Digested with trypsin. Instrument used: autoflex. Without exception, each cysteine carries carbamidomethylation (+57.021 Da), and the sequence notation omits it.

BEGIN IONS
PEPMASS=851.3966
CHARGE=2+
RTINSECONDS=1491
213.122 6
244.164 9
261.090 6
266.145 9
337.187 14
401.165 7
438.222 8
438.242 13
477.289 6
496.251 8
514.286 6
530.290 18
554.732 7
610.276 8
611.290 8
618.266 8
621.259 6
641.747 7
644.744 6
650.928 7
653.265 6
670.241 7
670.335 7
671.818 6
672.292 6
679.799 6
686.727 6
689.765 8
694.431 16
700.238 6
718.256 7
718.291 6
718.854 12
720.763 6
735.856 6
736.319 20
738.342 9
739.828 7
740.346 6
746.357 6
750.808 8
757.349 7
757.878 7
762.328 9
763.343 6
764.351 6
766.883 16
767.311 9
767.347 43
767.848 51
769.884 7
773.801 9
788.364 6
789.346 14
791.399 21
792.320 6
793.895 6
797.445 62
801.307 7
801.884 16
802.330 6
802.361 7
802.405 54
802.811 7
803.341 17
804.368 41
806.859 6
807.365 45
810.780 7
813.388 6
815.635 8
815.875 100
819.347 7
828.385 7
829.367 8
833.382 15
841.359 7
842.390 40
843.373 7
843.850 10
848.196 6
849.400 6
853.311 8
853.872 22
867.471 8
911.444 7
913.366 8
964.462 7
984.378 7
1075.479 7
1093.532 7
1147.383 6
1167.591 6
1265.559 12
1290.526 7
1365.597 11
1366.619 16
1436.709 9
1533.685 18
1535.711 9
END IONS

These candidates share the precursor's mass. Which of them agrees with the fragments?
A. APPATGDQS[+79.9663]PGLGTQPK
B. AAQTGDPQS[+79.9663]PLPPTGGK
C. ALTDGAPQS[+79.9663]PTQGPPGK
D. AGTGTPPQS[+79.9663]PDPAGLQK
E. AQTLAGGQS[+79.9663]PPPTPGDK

Option: A; peptide: APPATGDQS[+79.9663]PGLGTQPK. Matched b and y ions stand at 12 for A, 1 for B, 1 for C, 1 for D and 1 for E.

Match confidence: 0.98
Annotation: 244.164 is y2+, 266.145 is b3+, 337.187 is b4+, 530.290 is y5+, 610.276 is b7+, 738.342 is b8+, 766.883 is y16-H3PO4++, 767.347 is y15++, 767.848 is y15++ 13C, 797.445 is y8+, 802.405 is precursor-H3PO4++, 806.859 is y16-H2O++, 807.365 is b9-H3PO4+, 815.875 is y16++, 842.390 is precursor-H2O++, 964.462 is y9+, 984.378 is b10-H2O+, 1075.479 is y10-NH3+, 1365.597 is y13+, 1533.685 is y15+